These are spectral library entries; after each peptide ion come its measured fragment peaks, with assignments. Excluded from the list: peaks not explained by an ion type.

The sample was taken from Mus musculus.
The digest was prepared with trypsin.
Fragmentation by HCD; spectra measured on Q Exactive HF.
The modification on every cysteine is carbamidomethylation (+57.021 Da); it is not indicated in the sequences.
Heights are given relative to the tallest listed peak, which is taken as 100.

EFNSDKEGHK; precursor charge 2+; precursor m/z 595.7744
1. 147.1126 38 "y1+"
2. 195.0883 10 "int(GH)"
3. 249.1235 100 "a2+"
4. 259.1079 24 "b2-H2O+"
5. 277.1191 25 "b2+"
6. 315.1658 48 "int(KEG)"
7. 323.1814 9 "y3-H2O+"
8. 341.1921 27 "y3+"
9. 373.1514 20 "b3-H2O+"
10. 391.1650 11 "b3+"
11. 400.6984 11 "y7++"
12. 449.2059 20 "y8-NH3++"
13. 452.2227 9 "y4-H2O+"
14. 457.7165 21 "y8++"
15. 470.2379 13 "y4+"
16. 522.2524 10 "y9-H2O++"
17. 522.7360 10 "y9-NH3++"
18. 531.2566 25 "y9++"
19. 586.7708 86 "precursor-H2O++"
20. 598.3325 34 "y5+"
21. 713.3602 32 "y6+"
22. 782.3784 10 "y7-H2O+"
23. 800.3916 48 "y7+"
24. 896.4285 11 "y8-H2O+"
25. 914.4301 71 "y8+"
26. 1026.4316 16 "b9-H2O+"
27. 1027.4142 13 "b9-NH3+"
28. 1044.4463 18 "b9+"
Estimated probability: 99%

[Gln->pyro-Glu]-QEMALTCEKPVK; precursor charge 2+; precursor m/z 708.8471
1. 147.1127 21 "y1+"
2. 157.1337 3 "int(AL-CO)"
3. 169.1336 4 "int(PV-CO)"
4. 175.0897 3 "int(MA-CO)"
5. 185.1280 2 "int(AL)"
6. 197.1284 5 "int(PV)"
7. 203.0840 5 "int(MA)"
8. 215.1383 4 "int(LT)"
9. 240.1345 6 "int(EK-H2O)"
10. 241.0805 3 "b2+"
11. 246.1812 4 "y2+"
12. 258.1449 5 "int(EK)"
13. 262.0852 5 "int(TC)"
14. 286.1765 3 "int(ALT)"
15. 290.0806 8 "int(CE)"
16. 325.2234 3 "y3-H2O+"
17. 343.2339 36 "y3+"
18. 344.1274 7 "a3+"
19. 372.1222 100 "b3+"
20. 380.7020 2 "y6++"
21. 391.1290 11 "int(TCE)"
22. 415.1646 10 "a4+"
23. 418.1740 8 "int(CEK)"
24. 431.2279 10 "y7++"
25. 443.1595 63 "b4+"
26. 471.3285 15 "y4+"
27. 478.7682 4 "y8-H2O++"
28. 487.7711 10 "y8++"
29. 504.2113 3 "int(LTCE)"
30. 514.2867 3 "y9-H2O++"
31. 519.2222 6 "int(TCEK)"
32. 523.2905 11 "y9++"
33. 528.2444 2 "a5+"
34. 556.2425 10 "b5+"
35. 588.8120 7 "y10++"
36. 600.3710 8 "y5+"
37. 639.2792 5 "b6-H2O+"
38. 657.2917 10 "b6+"
39. 699.8398 6 "precursor-H2O++"
40. 742.3859 2 "y6-H2O+"
41. 760.4019 34 "y6+"
42. 843.4465 4 "y7-H2O+"
43. 861.4498 93 "y7+"
44. 956.5317 4 "y8-H2O+"
45. 974.5345 41 "y8+"
46. 1045.5734 18 "y9+"
47. 1176.6097 2 "y10+"
48. 1270.5798 2 "b11+"
Estimated probability: 99%